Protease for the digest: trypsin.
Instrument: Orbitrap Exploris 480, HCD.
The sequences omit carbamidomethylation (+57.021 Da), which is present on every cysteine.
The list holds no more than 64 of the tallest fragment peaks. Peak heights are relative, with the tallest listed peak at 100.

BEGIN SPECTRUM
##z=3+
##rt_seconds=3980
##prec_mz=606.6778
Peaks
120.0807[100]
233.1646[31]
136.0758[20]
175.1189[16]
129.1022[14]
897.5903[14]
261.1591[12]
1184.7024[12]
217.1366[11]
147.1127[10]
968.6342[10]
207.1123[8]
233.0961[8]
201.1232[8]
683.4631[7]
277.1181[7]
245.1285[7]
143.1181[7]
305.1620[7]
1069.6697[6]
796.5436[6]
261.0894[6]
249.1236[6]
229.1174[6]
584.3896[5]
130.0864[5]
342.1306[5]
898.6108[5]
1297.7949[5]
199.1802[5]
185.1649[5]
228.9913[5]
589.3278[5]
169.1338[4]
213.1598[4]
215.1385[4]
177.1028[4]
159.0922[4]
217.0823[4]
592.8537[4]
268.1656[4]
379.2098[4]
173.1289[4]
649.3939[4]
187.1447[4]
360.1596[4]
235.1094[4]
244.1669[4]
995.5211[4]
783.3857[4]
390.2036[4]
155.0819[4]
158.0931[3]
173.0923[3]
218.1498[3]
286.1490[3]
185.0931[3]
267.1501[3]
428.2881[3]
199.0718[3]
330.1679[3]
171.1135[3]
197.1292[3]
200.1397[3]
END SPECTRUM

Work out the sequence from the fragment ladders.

Charge 3+ and m/z 606.6778 put the neutral mass of the precursor at 1817.012 Da.

y ions read from the C-terminal end; the starting point is water plus a proton (19.018):
y1 147.1127: +128.0949 = K
y2 218.1498: +71.0371 = A
y4 428.2881: +210.1383 = perhaps L/I + P (order unknown)
y5 584.3896: +156.1015 = R
y6 683.4631: +99.0735 = V
y7 796.5436: +113.0805 = L/I
y8 897.5903: +101.0467 = T
y9 968.6342: +71.0439 = A
y10 1069.6697: +101.0355 = T
y11 1184.7024: +115.0327 = D
y12 1297.7949: +113.0925 = L/I
Remaining mass between the last y ion and MH+: 520.22 = a gap, not read here

The b ions, taken from the N-terminus, build up from a proton (1.007):
b2 261.1591: +260.1518 = perhaps F + L/I (order unknown)
b3 390.2036: +129.0445 = E

Between the cleavages of b 390.2036 and y 1297.7949, by the precursor mass: 131.03 = M

What the steps support is <gap 260.1518>EMLDTATLVR<gap 210.1383>AK; they leave the rest open. I and L are not distinguished.

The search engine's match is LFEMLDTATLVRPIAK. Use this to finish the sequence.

260.1518 = LF (calculated 260.152)
210.1383 = PI (calculated 210.137)
Peptide mass: 1817.012 Da (calculated).

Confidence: 99%
Interpreted peaks: 120.08 (imm. F), 233.16 (a2), 129.10 (y1-H2O), 897.59 (y8), 261.16 (b2), 1184.70 (y11), 147.11 (y1), 968.63 (y9), 233.10 (int(EM-CO)), 201.12 (y2-NH3), 683.46 (y6), 277.12 (int(FE)), 1069.67 (y10), 796.54 (y7), 261.09 (int(EM)), 249.12 (int(FE-CO)), 229.12 (int(LD)), 584.39 (y5), 130.09 (y1-NH3), 1297.79 (y12), 185.16 (int(LV-CO)), 213.16 (int(LV)), 215.14 (int(TL)), 217.08 (int(DT)), 592.85 (y11 2+), 649.39 (y12 2+), 187.14 (int(TL-CO)), 360.16 (int(MLD)), 390.20 (b3), 155.08 (int(TA-H2O)), 173.09 (int(TA)), 218.15 (y2), 428.29 (y4), 199.07 (int(DT-H2O)), 330.17 (int(LDT)), 197.13 (int(TL-H2O)), 200.14 (y2-H2O)